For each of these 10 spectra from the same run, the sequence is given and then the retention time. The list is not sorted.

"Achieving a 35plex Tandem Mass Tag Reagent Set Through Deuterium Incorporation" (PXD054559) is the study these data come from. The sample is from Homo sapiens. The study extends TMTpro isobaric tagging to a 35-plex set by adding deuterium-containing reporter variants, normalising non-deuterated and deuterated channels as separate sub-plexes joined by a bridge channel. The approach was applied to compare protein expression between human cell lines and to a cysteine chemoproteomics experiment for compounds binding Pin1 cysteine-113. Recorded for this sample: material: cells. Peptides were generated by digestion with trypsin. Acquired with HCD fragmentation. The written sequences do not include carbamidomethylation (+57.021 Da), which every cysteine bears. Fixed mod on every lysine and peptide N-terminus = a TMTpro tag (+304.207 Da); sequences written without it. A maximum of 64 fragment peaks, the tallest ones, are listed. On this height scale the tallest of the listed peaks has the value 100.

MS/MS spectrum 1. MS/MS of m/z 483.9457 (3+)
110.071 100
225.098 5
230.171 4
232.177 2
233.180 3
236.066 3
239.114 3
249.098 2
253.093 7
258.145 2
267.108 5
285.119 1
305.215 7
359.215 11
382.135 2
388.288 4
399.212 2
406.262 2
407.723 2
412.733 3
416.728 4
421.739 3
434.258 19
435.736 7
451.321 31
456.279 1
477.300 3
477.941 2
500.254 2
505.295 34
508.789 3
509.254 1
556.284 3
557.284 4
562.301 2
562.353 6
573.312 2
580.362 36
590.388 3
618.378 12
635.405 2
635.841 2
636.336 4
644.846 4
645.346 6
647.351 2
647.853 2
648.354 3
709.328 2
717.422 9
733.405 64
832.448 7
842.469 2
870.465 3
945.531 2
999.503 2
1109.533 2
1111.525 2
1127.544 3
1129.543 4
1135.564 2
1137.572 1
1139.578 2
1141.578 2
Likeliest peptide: EAIDHEK (0.99)
Identified fragments:
110.071 100 H immonium
225.098 5 int(DH-CO)
230.171 4 ?
232.177 2 ?
233.180 3 ?
236.066 3 ?
239.114 3 int(HE-CO)
249.098 2 int(HE-H2O)
253.093 7 int(DH)
258.145 2 ?
267.108 5 int(HE)
285.119 1 ?
305.215 7 tag ion
359.215 11 y3++
382.135 2 int(DHE)
388.288 4 ?
399.212 2 ?
406.262 2 a1+
407.723 2 y4-H2O++
412.733 3 ?
416.728 4 y4++
421.739 3 ?
434.258 19 b1+
435.736 7 b5++
451.321 31 y1+
456.279 1 ?
477.300 3 a2+
477.941 2 p-H2O+++
500.254 2 b6++
505.295 34 b2+
508.789 3 y6++
509.254 1 ?
556.284 3 ?
557.284 4 ?
562.301 2 ?
562.353 6 y2-H2O+
573.312 2 ?
580.362 36 y2+
590.388 3 a3+
618.378 12 b3+
635.405 2 ?
635.841 2 ?
636.336 4 ?
644.846 4 ?
645.346 6 ?
647.351 2 ?
647.853 2 ?
648.354 3 ?
709.328 2 ?
717.422 9 y3+
733.405 64 b4+
832.448 7 y4+
842.469 2 a5+
870.465 3 b5+
945.531 2 y5+
999.503 2 b6+
1109.533 2 ?
1111.525 2 ?
1127.544 3 ?
1129.543 4 ?
1135.564 2 ?
1137.572 1 ?
1139.578 2 ?
1141.578 2 ?
tR = 13.6 min

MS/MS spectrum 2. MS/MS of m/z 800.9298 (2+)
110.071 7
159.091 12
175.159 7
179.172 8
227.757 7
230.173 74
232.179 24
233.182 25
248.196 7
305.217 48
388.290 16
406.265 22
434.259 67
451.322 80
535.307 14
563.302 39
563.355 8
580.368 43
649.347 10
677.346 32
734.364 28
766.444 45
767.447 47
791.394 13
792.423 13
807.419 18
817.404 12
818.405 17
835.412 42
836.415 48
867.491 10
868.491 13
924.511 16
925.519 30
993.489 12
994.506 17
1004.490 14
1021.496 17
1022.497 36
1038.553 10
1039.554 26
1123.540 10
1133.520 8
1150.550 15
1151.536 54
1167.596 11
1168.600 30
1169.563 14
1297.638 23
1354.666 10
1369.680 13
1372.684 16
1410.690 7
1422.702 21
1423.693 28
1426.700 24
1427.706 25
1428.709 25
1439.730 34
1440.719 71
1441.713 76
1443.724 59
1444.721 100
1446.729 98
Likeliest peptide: EENGTWEK (0.99)
Identified fragments:
110.071 7 ?
159.091 12 W immonium
175.159 7 ?
179.172 8 ?
227.757 7 ?
230.173 74 ?
232.179 24 ?
233.182 25 ?
248.196 7 ?
305.217 48 tag ion
388.290 16 ?
406.265 22 a1+
434.259 67 b1+
451.322 80 y1+
535.307 14 a2+
563.302 39 b2+
563.355 8 ?
580.368 43 y2+
649.347 10 a3+
677.346 32 b3+
734.364 28 b4+
766.444 45 y3+
767.447 47 ?
791.394 13 ?
792.423 13 p-NH3++
807.419 18 a5+
817.404 12 b5-H2O+
818.405 17 ?
835.412 42 b5+
836.415 48 ?
867.491 10 y4+
868.491 13 ?
924.511 16 y5+
925.519 30 ?
993.489 12 ?
994.506 17 ?
1004.490 14 ?
1021.496 17 b6+
1022.497 36 ?
1038.553 10 y6+
1039.554 26 ?
1123.540 10 ?
1133.520 8 b7-NH3+
1150.550 15 b7+
1151.536 54 ?
1167.596 11 y7+
1168.600 30 ?
1169.563 14 ?
1297.638 23 ?
1354.666 10 ?
1369.680 13 ?
1372.684 16 ?
1410.690 7 ?
1422.702 21 ?
1423.693 28 ?
1426.700 24 ?
1427.706 25 ?
1428.709 25 ?
1439.730 34 ?
1440.719 71 ?
1441.713 76 ?
1443.724 59 ?
1444.721 100 ?
1446.729 98 ?
tR = 22.4 min

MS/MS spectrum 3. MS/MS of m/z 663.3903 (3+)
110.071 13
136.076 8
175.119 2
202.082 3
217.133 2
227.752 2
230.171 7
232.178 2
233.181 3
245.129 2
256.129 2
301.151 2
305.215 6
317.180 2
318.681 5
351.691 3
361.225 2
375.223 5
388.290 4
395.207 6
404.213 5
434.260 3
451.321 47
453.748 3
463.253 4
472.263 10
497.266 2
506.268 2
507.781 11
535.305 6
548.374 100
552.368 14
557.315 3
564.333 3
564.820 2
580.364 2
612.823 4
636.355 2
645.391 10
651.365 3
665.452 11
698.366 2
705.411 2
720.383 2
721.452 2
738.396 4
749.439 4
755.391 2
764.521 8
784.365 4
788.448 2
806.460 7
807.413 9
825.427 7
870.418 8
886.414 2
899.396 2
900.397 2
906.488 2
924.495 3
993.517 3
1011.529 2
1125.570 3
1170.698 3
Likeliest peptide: SATSSSVSNVVITK (0.99)
Identified fragments:
110.071 13 ?
136.076 8 ?
175.119 2 ?
202.082 3 ?
217.133 2 ?
227.752 2 ?
230.171 7 ?
232.178 2 ?
233.181 3 ?
245.129 2 ?
256.129 2 ?
301.151 2 int(VSN)
305.215 6 tag ion
317.180 2 ?
318.681 5 ?
351.691 3 ?
361.225 2 ?
375.223 5 ?
388.290 4 ?
395.207 6 ?
404.213 5 ?
434.260 3 ?
451.321 47 y1+
453.748 3 ?
463.253 4 ?
472.263 10 ?
497.266 2 ?
506.268 2 ?
507.781 11 ?
535.305 6 ?
548.374 100 ?
552.368 14 y2+
557.315 3 ?
564.333 3 b3+
564.820 2 ?
580.364 2 ?
612.823 4 ?
636.355 2 ?
645.391 10 ?
651.365 3 b4+
665.452 11 y3+
698.366 2 ?
705.411 2 ?
720.383 2 b5-H2O+
721.452 2 ?
738.396 4 b5+
749.439 4 ?
755.391 2 ?
764.521 8 y4+
784.365 4 ?
788.448 2 ?
806.460 7 ?
807.413 9 b6-H2O+
825.427 7 b6+
870.418 8 ?
886.414 2 ?
899.396 2 ?
900.397 2 ?
906.488 2 b7-H2O+
924.495 3 b7+
993.517 3 b8-H2O+
1011.529 2 b8+
1125.570 3 b9+
1170.698 3 ?
tR = 41.8 min

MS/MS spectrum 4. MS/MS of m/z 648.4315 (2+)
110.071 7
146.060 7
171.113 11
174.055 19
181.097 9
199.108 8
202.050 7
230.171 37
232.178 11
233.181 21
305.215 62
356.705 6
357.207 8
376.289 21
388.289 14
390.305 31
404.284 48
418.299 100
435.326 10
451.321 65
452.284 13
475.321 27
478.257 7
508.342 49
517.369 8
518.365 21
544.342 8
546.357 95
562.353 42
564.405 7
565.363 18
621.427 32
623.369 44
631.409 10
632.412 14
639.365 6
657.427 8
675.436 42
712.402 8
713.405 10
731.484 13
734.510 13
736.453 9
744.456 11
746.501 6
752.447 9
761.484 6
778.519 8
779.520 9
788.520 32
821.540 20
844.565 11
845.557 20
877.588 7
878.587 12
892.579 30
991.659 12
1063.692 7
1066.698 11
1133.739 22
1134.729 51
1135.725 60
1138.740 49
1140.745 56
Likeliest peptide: VASLLGK (0.99)
Identified fragments:
110.071 7 ?
146.060 7 ?
171.113 11 ?
174.055 19 ?
181.097 9 ?
199.108 8 ?
202.050 7 ?
230.171 37 ?
232.178 11 ?
233.181 21 ?
305.215 62 tag ion
356.705 6 ?
357.207 8 ?
376.289 21 a1+
388.289 14 ?
390.305 31 ?
404.284 48 b1+
418.299 100 ?
435.326 10 ?
451.321 65 y1+
452.284 13 ?
475.321 27 b2+
478.257 7 ?
508.342 49 y2+
517.369 8 ?
518.365 21 ?
544.342 8 b3-H2O+
546.357 95 ?
562.353 42 b3+
564.405 7 ?
565.363 18 ?
621.427 32 y3+
623.369 44 ?
631.409 10 ?
632.412 14 ?
639.365 6 ?
657.427 8 b4-H2O+
675.436 42 b4+
712.402 8 ?
713.405 10 ?
731.484 13 ?
734.510 13 y4+
736.453 9 ?
744.456 11 ?
746.501 6 ?
752.447 9 ?
761.484 6 ?
778.519 8 ?
779.520 9 ?
788.520 32 b5+
821.540 20 y5+
844.565 11 ?
845.557 20 ?
877.588 7 ?
878.587 12 ?
892.579 30 y6+
991.659 12 ?
1063.692 7 ?
1066.698 11 ?
1133.739 22 ?
1134.729 51 ?
1135.725 60 ?
1138.740 49 ?
1140.745 56 ?
tR = 61.0 min

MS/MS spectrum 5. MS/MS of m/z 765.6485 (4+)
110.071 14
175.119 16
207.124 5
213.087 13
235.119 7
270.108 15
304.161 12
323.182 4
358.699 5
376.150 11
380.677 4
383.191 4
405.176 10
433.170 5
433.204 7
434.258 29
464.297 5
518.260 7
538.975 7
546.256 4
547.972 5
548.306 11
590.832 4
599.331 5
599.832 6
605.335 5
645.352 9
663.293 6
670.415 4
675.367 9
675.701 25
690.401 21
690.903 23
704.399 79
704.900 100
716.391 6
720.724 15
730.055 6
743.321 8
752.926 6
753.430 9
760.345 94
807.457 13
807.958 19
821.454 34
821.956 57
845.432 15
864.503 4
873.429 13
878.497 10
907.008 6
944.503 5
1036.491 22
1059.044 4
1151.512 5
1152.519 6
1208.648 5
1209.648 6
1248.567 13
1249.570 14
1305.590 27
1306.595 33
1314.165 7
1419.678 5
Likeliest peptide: EPNAEVPRPIPHIGPDYIPTEEER (0.99)
Identified fragments:
110.071 14 H immonium
175.119 16 y1+
207.124 5 int(PH-CO)
213.087 13 int(PD)
235.119 7 int(PH)
270.108 15 int(GPD)
304.161 12 y2+
323.182 4 ?
358.699 5 ?
376.150 11 int(PDY)
380.677 4 y6++
383.191 4 int(IGPD)
405.176 10 ?
433.170 5 int(GPDY)
433.204 7 y3+
434.258 29 b1+
464.297 5 int(PRPI)
518.260 7 ?
538.975 7 ?
546.256 4 ?
547.972 5 b12+++
548.306 11 ?
590.832 4 ?
599.331 5 b8++
599.832 6 b8++ isotope
605.335 5 ?
645.352 9 b3+
663.293 6 y5+
670.415 4 ?
675.367 9 b16+++
675.701 25 ?
690.401 21 ?
690.903 23 ?
704.399 79 b10++
704.900 100 b10++ isotope
716.391 6 b4+
720.724 15 ?
730.055 6 ?
743.321 8 y6-NH3+
752.926 6 b11++
753.430 9 b11++ isotope
760.345 94 y6+
807.457 13 ?
807.958 19 ?
821.454 34 b12++
821.956 57 b12++ isotope
845.432 15 b5+
864.503 4 ?
873.429 13 y7+
878.497 10 ?
907.008 6 ?
944.503 5 b6+
1036.491 22 y8+
1059.044 4 ?
1151.512 5 y9+
1152.519 6 y9+ isotope
1208.648 5 ?
1209.648 6 ?
1248.567 13 y10+
1249.570 14 y10+ isotope
1305.590 27 y11+
1306.595 33 y11+ isotope
1314.165 7 ?
1419.678 5 ?
tR = 54.3 min

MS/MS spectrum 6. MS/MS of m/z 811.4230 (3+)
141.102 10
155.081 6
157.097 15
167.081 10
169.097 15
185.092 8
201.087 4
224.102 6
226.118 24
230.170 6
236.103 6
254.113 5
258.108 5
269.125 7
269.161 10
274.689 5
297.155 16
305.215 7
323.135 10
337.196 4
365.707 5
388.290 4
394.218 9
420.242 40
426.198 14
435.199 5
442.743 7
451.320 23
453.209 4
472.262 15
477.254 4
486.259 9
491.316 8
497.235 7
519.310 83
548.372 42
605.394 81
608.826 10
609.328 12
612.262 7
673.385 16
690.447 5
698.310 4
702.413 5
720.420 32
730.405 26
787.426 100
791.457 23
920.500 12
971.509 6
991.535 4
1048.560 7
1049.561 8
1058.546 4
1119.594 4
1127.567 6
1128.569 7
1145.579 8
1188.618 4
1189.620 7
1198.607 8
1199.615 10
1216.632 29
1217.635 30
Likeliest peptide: DVPGGGPSSSAPAGAEADGPK (0.99)
Identified fragments:
141.102 10 int(AP-CO)
155.081 6 int(PG)
157.097 15 int(PS-CO)
167.081 10 int(PS-H2O)
169.097 15 int(AP)
185.092 8 int(PS)
201.087 4 int(AE)
224.102 6 ?
226.118 24 int(PAG)
230.170 6 ?
236.103 6 ?
254.113 5 ?
258.108 5 int(GAE)
269.125 7 int(PGGG)
269.161 10 ?
274.689 5 y2++
297.155 16 int(APAG)
305.215 7 tag ion
323.135 10 ?
337.196 4 ?
365.707 5 ?
388.290 4 ?
394.218 9 ?
420.242 40 b1+
426.198 14 int(PAGAE)
435.199 5 ?
442.743 7 ?
451.320 23 y1+
453.209 4 int(PGGGPS)
472.262 15 ?
477.254 4 ?
486.259 9 ?
491.316 8 a2+
497.235 7 int(PAGAEA)
519.310 83 b2+
548.372 42 y2+
605.394 81 y3+
608.826 10 y10++
609.328 12 y10++ isotope
612.262 7 ?
673.385 16 b4+
690.447 5 ?
698.310 4 ?
702.413 5 y4-H2O+
720.420 32 y4+
730.405 26 b5+
787.426 100 b6+
791.457 23 y5+
920.500 12 y6+
971.509 6 b8+
991.535 4 y7+
1048.560 7 y8+
1049.561 8 y8+ isotope
1058.546 4 b9+
1119.594 4 y9+
1127.567 6 b10-H2O+
1128.569 7 b10-H2O+ isotope
1145.579 8 b10+
1188.618 4 ?
1189.620 7 ?
1198.607 8 b11-H2O+
1199.615 10 y10-NH3+
1216.632 29 p++
1217.635 30 ?
tR = 26.1 min

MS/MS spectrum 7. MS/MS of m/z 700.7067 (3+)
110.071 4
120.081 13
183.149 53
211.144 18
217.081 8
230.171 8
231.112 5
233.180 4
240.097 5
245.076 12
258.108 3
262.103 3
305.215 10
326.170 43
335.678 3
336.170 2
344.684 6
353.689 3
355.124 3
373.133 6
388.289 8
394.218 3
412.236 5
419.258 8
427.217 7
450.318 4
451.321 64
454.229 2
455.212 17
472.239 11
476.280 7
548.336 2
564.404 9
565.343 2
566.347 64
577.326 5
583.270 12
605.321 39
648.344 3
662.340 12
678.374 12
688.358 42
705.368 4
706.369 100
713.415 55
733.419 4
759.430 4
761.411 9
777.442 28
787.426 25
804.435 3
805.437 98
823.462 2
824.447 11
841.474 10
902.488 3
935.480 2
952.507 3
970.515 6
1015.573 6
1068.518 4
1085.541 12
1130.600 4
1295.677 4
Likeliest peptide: NGETVPIDEQFDK (0.99)
Identified fragments:
110.071 4 ?
120.081 13 F immonium
183.149 53 int(PI-CO)
211.144 18 int(PI)
217.081 8 int(DE-CO)
230.171 8 ?
231.112 5 ?
233.180 4 ?
240.097 5 int(EQ-H2O)
245.076 12 int(DE)
258.108 3 int(EQ)
262.103 3 ?
305.215 10 tag ion
326.170 43 int(PID)
335.678 3 ?
336.170 2 ?
344.684 6 ?
353.689 3 ?
355.124 3 int(DEQ-H2O)
373.133 6 int(DEQ)
388.289 8 ?
394.218 3 ?
412.236 5 y4-H2O++
419.258 8 b1+
427.217 7 int(ETVP)
450.318 4 ?
451.321 64 y1+
454.229 2 ?
455.212 17 int(PIDE)
472.239 11 ?
476.280 7 b2+
548.336 2 y2-H2O+
564.404 9 ?
565.343 2 ?
566.347 64 y2+
577.326 5 a3+
583.270 12 int(PIDEQ)
605.321 39 b3+
648.344 3 y8++
662.340 12 ?
678.374 12 a4+
688.358 42 b4-H2O+
705.368 4 ?
706.369 100 b4+
713.415 55 y3+
733.419 4 ?
759.430 4 ?
761.411 9 ?
777.442 28 a5+
787.426 25 b5-H2O+
804.435 3 ?
805.437 98 b5+
823.462 2 y4-H2O+
824.447 11 y4-NH3+
841.474 10 y4+
902.488 3 b6+
935.480 2 ?
952.507 3 y5-H2O+
970.515 6 y5+
1015.573 6 b7+
1068.518 4 y6-NH3+
1085.541 12 y6+
1130.600 4 b8+
1295.677 4 y8+
tR = 49.4 min

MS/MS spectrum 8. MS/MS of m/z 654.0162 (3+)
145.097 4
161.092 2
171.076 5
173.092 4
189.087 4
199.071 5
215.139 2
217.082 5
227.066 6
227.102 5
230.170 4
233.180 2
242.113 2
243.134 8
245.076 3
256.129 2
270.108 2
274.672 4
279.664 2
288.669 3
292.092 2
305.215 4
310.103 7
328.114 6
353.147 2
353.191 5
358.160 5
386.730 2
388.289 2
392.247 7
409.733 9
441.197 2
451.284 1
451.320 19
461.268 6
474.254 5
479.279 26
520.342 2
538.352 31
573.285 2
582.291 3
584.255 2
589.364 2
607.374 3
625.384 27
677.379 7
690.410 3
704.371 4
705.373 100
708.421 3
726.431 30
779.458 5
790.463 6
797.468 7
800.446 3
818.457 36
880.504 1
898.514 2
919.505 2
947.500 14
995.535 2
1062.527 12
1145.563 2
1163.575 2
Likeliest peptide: SSPELEDTATSSK (0.99)
Identified fragments:
145.097 4 int(TA-CO)
161.092 2 int(TS-CO)
171.076 5 int(TS-H2O)
173.092 4 int(TA)
189.087 4 int(TS)
199.071 5 int(DT-H2O)
215.139 2 int(EL-CO)
217.082 5 int(DT)
227.066 6 int(ED-H2O)
227.102 5 int(PE)
230.170 4 ?
233.180 2 ?
242.113 2 ?
243.134 8 int(EL)
245.076 3 int(ED)
256.129 2 ?
270.108 2 ?
274.672 4 ?
279.664 2 ?
288.669 3 ?
292.092 2 ?
305.215 4 tag ion
310.103 7 ?
328.114 6 ?
353.147 2 ?
353.191 5 ?
358.160 5 int(LED)
386.730 2 ?
388.289 2 ?
392.247 7 b1+
409.733 9 ?
441.197 2 ?
451.284 1 a2+
451.320 19 y1+
461.268 6 b2-H2O+
474.254 5 ?
479.279 26 b2+
520.342 2 y2-H2O+
538.352 31 y2+
573.285 2 ?
582.291 3 ?
584.255 2 int(PELED)
589.364 2 ?
607.374 3 y3-H2O+
625.384 27 y3+
677.379 7 a4+
690.410 3 ?
704.371 4 ?
705.373 100 b4+
708.421 3 y4-H2O+
726.431 30 y4+
779.458 5 y5-H2O+
790.463 6 a5+
797.468 7 y5+
800.446 3 b5-H2O+
818.457 36 b5+
880.504 1 y6-H2O+
898.514 2 y6+
919.505 2 a6+
947.500 14 b6+
995.535 2 y7-H2O+
1062.527 12 b7+
1145.563 2 b8-H2O+
1163.575 2 b8+
tR = 24.1 min

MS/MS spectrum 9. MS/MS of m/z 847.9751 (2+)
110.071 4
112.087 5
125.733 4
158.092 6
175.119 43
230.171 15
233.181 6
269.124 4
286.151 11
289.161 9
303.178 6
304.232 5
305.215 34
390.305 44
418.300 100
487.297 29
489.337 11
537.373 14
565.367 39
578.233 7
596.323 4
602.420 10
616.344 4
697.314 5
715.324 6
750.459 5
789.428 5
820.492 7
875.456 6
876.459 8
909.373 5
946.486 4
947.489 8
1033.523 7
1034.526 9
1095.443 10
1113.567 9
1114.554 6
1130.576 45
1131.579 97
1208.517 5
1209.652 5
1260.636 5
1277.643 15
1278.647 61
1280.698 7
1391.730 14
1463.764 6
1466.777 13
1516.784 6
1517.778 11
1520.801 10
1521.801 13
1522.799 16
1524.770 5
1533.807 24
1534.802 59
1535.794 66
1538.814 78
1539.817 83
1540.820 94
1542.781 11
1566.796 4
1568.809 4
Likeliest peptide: LFPSASATEAIQR (0.99)
Identified fragments:
110.071 4 ?
112.087 5 R-NH3 immonium
125.733 4 ?
158.092 6 y1-NH3+
175.119 43 y1+
230.171 15 ?
233.181 6 ?
269.124 4 ?
286.151 11 y2-NH3+
289.161 9 ?
303.178 6 y2+
304.232 5 ?
305.215 34 tag ion
390.305 44 a1+
418.300 100 b1+
487.297 29 y4+
489.337 11 ?
537.373 14 a2+
565.367 39 b2+
578.233 7 ?
596.323 4 ?
602.420 10 ?
616.344 4 y5+
697.314 5 ?
715.324 6 ?
750.459 5 ?
789.428 5 ?
820.492 7 b5+
875.456 6 y8+
876.459 8 ?
909.373 5 ?
946.486 4 y9+
947.489 8 ?
1033.523 7 y10+
1034.526 9 ?
1095.443 10 ?
1113.567 9 y11-NH3+
1114.554 6 ?
1130.576 45 y11+
1131.579 97 ?
1208.517 5 ?
1209.652 5 ?
1260.636 5 y12-NH3+
1277.643 15 y12+
1278.647 61 ?
1280.698 7 ?
1391.730 14 ?
1463.764 6 ?
1466.777 13 ?
1516.784 6 ?
1517.778 11 ?
1520.801 10 b12+
1521.801 13 b12+ isotope
1522.799 16 b12+ 2nd isotope
1524.770 5 ?
1533.807 24 ?
1534.802 59 ?
1535.794 66 ?
1538.814 78 ?
1539.817 83 ?
1540.820 94 ?
1542.781 11 ?
1566.796 4 ?
1568.809 4 ?
tR = 54.3 min

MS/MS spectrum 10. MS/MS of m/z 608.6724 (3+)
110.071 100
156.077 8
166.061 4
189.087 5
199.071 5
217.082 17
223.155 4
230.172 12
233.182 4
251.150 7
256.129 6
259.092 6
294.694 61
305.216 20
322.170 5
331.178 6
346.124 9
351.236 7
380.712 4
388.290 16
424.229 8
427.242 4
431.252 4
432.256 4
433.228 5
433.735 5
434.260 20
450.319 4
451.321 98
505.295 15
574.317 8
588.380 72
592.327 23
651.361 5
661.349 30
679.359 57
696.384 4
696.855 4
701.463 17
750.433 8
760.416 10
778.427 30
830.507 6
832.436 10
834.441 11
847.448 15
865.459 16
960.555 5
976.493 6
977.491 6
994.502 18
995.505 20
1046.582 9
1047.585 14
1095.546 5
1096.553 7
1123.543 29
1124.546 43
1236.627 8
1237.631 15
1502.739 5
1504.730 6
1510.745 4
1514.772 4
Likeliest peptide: EASSVSEELHK (0.99)
Identified fragments:
110.071 100 H immonium
156.077 8 ?
166.061 4 ?
189.087 5 int(SE-CO)
199.071 5 int(SE-H2O)
217.082 17 int(SE)
223.155 4 int(LH-CO)
230.172 12 ?
233.182 4 ?
251.150 7 int(LH)
256.129 6 ?
259.092 6 int(EE)
294.694 61 y2++
305.216 20 tag ion
322.170 5 ?
331.178 6 ?
346.124 9 int(SEE)
351.236 7 y3++
380.712 4 ?
388.290 16 ?
424.229 8 ?
427.242 4 ?
431.252 4 ?
432.256 4 ?
433.228 5 ?
433.735 5 ?
434.260 20 b1+
450.319 4 ?
451.321 98 y1+
505.295 15 b2+
574.317 8 b3-H2O+
588.380 72 y2+
592.327 23 b3+
651.361 5 y9-H2O++
661.349 30 b4-H2O+
679.359 57 b4+
696.384 4 ?
696.855 4 ?
701.463 17 y3+
750.433 8 a5+
760.416 10 b5-H2O+
778.427 30 b5+
830.507 6 y4+
832.436 10 ?
834.441 11 ?
847.448 15 b6-H2O+
865.459 16 b6+
960.555 5 ?
976.493 6 b7-H2O+
977.491 6 b7-H2O+ isotope
994.502 18 b7+
995.505 20 b7+ isotope
1046.582 9 y6+
1047.585 14 ?
1095.546 5 a8+
1096.553 7 a8+ isotope
1123.543 29 b8+
1124.546 43 ?
1236.627 8 b9+
1237.631 15 ?
1502.739 5 ?
1504.730 6 ?
1510.745 4 ?
1514.772 4 ?
tR = 25.3 min